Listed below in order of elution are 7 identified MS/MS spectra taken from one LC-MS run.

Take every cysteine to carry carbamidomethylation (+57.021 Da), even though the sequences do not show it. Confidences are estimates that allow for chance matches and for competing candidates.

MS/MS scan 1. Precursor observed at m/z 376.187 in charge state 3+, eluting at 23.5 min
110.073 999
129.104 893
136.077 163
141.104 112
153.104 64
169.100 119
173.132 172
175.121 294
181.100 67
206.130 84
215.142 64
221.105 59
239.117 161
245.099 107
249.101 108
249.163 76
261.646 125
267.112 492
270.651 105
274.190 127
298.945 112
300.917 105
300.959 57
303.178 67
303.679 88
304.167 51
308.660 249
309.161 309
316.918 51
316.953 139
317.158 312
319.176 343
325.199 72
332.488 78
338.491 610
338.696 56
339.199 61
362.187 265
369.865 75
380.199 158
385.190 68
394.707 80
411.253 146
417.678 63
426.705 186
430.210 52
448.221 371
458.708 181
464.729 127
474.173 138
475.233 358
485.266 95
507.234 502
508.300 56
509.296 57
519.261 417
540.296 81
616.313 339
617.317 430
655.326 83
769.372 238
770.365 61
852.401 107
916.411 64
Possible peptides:
#1 IPM[+15.9949]NDEHVR: secure
PTMs: oxidation on M3
Share of listed intensity explained: 37%
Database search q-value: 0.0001
Measured neutral mass: 1125.539 Da
Ions assigned:
- 110.07: Imm-H
- 338.49: y8³⁺
- 507.23: y8²⁺
- 475.23: y8-CH4SO²⁺
- 175.12: y1
- 769.37: y6
- 426.71: y7-CH4SO²⁺
- 458.71: y7²⁺
- 411.25: y3
- 474.17: int. PM[+15.9949]ND
- 274.19: y2
- 261.65: y4-H2O²⁺
- 270.65: y4²⁺
- 206.13: y3²⁺
- 655.33: y5
- 540.30: y4
- 385.19: y6²⁺
- 916.41: y7

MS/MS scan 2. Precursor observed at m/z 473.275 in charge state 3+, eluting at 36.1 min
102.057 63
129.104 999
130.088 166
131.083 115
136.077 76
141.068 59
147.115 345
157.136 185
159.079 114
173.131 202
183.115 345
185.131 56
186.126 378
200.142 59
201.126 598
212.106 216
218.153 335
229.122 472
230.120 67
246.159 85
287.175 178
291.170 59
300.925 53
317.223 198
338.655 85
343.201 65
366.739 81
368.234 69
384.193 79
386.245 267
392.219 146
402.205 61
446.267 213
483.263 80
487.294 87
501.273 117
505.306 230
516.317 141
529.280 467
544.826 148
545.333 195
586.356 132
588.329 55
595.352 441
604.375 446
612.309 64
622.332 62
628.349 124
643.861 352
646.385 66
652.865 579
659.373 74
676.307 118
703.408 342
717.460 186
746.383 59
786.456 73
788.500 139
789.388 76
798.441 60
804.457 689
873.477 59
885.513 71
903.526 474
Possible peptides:
#1 LDTGKVTGTVEVAK: secure
PTMs: none
Share of listed intensity explained: 63%
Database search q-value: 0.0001
Measured neutral mass: 1416.803 Da
Ions assigned:
- 129.10: y1-H2O
- 804.46: y8
- 201.13: a2
- 652.87: y13²⁺
- 903.53: y9
- 229.12: b2
- 595.35: y12²⁺
- 186.13: int. GK
- 643.86: y13-H2O²⁺
- 147.12: y1
- 703.41: y7
- 218.15: y2
- 386.25: int. TGKV
- 446.27: y4
- 317.22: y3
- 545.33: y5
- 287.18: int. TGK
- 130.09: y1-NH3
- 544.83: y11²⁺
- 516.32: y10²⁺
- 885.51: y9-H2O
- 646.39: y6
- 343.20: y7-H2O²⁺
- 102.06: Imm-E
- 402.21: int. DTGK
- 873.48: b9
- 200.14: y2-H2O
Another precursor seems to contribute: GTAIVITSGK, charge 2, m/z 473.79; its peaks: b2 159.08, y3 291.17, y4 392.22, y5 505.31, y6 604.38, y7 717.46, y8 788.50

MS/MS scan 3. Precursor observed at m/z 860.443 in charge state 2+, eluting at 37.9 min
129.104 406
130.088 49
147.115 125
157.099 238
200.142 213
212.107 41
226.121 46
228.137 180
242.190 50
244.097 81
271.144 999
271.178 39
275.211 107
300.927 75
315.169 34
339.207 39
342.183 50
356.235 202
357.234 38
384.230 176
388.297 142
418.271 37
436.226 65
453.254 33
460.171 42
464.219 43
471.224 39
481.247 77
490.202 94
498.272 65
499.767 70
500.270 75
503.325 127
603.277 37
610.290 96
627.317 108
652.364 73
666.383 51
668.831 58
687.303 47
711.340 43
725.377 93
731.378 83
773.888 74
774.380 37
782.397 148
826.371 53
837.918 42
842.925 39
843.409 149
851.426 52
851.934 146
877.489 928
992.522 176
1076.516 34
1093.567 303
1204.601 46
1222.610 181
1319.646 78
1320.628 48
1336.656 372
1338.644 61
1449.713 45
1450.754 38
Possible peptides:
#1 GVNLNETDPNYDLKK: secure
PTMs: none
Share of listed intensity explained: 82%
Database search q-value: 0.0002
Measured neutral mass: 1718.871 Da
Ions assigned:
- 271.14: b3
- 877.49: y7
- 129.10: a2
- 1336.66: y11
- 1093.57: y9
- 157.10: b2
- 200.14: int. NL-CO
- 356.24: a4
- 1222.61: y10
- 228.14: int. NL
- 384.23: b4
- 992.52: y8
- 782.40: y13²⁺
- 851.93: precursor-NH3²⁺
- 388.30: y3
- 503.33: y4
- 147.12: y1
- 627.32: b6
- 275.21: y2
- 610.29: b6-NH3
- 490.20: int. DPNY
- 725.38: y12²⁺
- 731.38: int. PNYDLK
- 244.10: int. NE
- 481.25: b5-NH3
- 773.89: y13-NH3²⁺
- 498.27: b5
- 668.83: y11²⁺
- 826.37: b8-NH3
- 242.19: int. LK
- 342.18: int. NLN
- 130.09: y1-NH3
- 1204.60: y10-H2O
- 711.34: b7-NH3
- 460.17: int. NETD
- 212.11: int. PN
- 471.22: int. NLNE

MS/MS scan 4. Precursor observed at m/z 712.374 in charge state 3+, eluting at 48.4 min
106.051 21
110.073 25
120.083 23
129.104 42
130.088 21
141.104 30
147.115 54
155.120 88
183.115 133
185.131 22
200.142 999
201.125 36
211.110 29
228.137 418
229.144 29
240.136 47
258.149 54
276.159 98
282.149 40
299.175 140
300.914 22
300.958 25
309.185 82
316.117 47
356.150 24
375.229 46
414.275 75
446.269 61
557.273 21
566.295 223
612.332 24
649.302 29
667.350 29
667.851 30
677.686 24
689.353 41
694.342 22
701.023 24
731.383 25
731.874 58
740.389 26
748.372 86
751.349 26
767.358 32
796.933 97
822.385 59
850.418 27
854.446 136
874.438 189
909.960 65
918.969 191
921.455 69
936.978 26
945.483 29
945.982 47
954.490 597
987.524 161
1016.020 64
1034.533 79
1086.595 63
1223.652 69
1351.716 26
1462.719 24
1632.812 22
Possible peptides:
#1 NLAEDLQQHVIGQNEAVEK: secure
PTMs: none
Share of listed intensity explained: 73%
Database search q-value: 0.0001
Measured neutral mass: 2134.100 Da
Ions assigned:
- 200.14: a2
- 954.49: y17²⁺
- 228.14: b2
- 918.97: y16²⁺
- 874.44: y8
- 987.52: y9
- 299.18: b3
- 854.45: y15²⁺
- 276.16: y2
- 796.93: y14²⁺
- 1223.65: y11
- 909.96: y16-H2O²⁺
- 1086.60: y10
- 446.27: y4
- 731.87: y13-NH3²⁺
- 258.15: y2-H2O
- 147.12: y1
- 945.98: y17-NH3²⁺
- 316.12: int. AED
- 375.23: y3
- 129.10: y1-H2O
- 689.35: y6
- 282.15: b3-NH3
- 667.85: y12-NH3²⁺
- 211.11: b2-NH3
- 667.35: y12-H2O²⁺
- 945.48: y17-H2O²⁺
- 1351.72: y12
- 740.39: y13²⁺
- 110.07: Imm-H
- 731.38: y13-H2O²⁺
- 612.33: y11²⁺
- 185.13: int. LA
- 130.09: y1-NH3

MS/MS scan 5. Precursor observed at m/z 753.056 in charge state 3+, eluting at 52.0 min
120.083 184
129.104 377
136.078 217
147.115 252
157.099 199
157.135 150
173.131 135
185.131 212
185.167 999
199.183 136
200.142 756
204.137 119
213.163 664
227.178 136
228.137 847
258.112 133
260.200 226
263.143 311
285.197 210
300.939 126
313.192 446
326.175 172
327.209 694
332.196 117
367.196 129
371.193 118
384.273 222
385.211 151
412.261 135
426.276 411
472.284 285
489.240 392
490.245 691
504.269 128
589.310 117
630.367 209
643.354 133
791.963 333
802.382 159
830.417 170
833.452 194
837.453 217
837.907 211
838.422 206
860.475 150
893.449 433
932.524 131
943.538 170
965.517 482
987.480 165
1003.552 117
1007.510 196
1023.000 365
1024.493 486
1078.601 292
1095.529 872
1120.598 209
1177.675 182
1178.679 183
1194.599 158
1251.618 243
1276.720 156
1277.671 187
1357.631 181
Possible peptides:
#1 VLAGEIAFVTSDHSPCTPDLK: probable
PTMs: only the fixed ones
Share of listed intensity explained: 28%
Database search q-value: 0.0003
Measured neutral mass: 2256.146 Da
Ions assigned:
- 185.17: a2
- 213.16: b2
- 893.45: b17²⁺
- 129.10: y1-H2O
- 1023.00: y19²⁺
- 472.28: y4
- 147.12: y1
- 260.20: y2
- 837.91: y15²⁺
- 120.08: Imm-F
- 1357.63: y12
- 326.18: int. PDL
- 830.42: y7
- 987.48: y18²⁺
- 802.38: y14²⁺
- 258.11: int. AGE
Another precursor seems to contribute: VGVGVAMGNAFEEVK, charge 2, m/z 753.90; its peaks: b2 157.10, b4 313.19, b5 412.26, y9 1024.49, y10 1095.53, y11 1194.60, y12 1251.62

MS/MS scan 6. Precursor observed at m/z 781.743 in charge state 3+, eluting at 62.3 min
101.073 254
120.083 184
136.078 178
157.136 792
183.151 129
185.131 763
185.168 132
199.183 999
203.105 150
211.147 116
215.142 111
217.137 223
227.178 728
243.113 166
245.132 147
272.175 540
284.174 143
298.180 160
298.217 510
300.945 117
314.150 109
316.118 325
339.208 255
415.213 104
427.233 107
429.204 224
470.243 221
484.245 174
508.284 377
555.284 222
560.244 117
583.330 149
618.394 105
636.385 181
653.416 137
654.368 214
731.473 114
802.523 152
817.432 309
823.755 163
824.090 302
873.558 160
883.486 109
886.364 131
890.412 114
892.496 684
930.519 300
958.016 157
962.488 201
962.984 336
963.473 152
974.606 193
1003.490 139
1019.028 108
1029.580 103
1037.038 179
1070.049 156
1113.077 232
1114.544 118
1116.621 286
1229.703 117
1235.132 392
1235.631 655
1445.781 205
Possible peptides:
#1 IAEDMPLQTDISVLYALGEHK: secure
PTMs: none
Share of listed intensity explained: 39%
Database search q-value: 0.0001
Measured neutral mass: 2342.207 Da
Ions assigned:
- 157.14: a2
- 185.13: b2
- 892.50: y16²⁺
- 316.12: int. AED
- 817.43: y7
- 930.52: y8
- 1116.62: y10
- 339.21: int. PLQ
- 101.07: Imm-Q
- 429.20: b4
- 555.28: int. PLQTD
- 470.24: y4
- 654.37: y6
- 1445.78: y13
- 136.08: Imm-Y
- 958.02: y17²⁺
- 583.33: y5
- 284.17: y2
- 560.24: b5
- 1229.70: y11
- 883.49: y16-H2O²⁺
- 1029.58: y9

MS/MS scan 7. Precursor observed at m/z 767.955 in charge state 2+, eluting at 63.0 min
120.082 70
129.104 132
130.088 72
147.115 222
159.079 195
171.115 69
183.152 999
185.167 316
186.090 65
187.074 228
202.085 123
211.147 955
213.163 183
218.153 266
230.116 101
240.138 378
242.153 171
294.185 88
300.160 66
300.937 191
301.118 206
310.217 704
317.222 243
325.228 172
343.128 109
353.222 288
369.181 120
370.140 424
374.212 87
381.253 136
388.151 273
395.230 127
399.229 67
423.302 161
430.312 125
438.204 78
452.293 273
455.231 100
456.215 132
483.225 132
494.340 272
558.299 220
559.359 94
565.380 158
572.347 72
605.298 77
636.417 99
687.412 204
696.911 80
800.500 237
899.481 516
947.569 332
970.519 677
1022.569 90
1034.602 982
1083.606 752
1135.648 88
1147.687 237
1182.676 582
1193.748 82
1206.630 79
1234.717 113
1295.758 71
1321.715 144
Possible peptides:
#1 AAPIVLAMPIYTFK: probable
PTMs: none
Share of listed intensity explained: 42%
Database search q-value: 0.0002
Measured neutral mass: 1533.895 Da
Ions assigned:
- 1083.61: y9
- 310.22: int. PIV
- 970.52: y8
- 1182.68: y10
- 899.48: y7
- 240.14: b3
- 353.22: b4
- 452.29: b5
- 494.34: int. PIVLA
- 147.12: y1
- 558.30: y4
- 325.23: a4
- 423.30: int. PIVL
- 565.38: b6
- 381.25: int. APIV
- 129.10: y1-H2O
- 395.23: y3
- 636.42: b7
- 294.19: y2
- 374.21: int. PIY
- 696.91: y12²⁺
- 130.09: y1-NH3
- 1295.76: y11
- 120.08: Imm-F
Another precursor seems to contribute: DADSLSFLQEIVAK, charge 2, m/z 768.42; its peaks: b2 187.07, y2 218.15, y3 317.22, y6 687.41, y7 800.50, y8 947.57, y9 1034.60, y10 1147.69, y11 1234.72

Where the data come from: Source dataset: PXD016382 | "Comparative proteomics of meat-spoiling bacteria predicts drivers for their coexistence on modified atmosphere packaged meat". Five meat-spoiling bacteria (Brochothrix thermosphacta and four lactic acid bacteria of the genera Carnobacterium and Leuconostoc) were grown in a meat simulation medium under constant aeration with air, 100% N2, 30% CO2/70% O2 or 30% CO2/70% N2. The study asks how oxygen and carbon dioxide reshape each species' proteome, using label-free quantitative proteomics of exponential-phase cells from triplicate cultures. Sample conditions: material: bacterial cells; medium: meat simulation medium; time: exponential growth phase. Enzyme: trypsin. Instrument and fragmentation method: Q Exactive HF-X, HCD.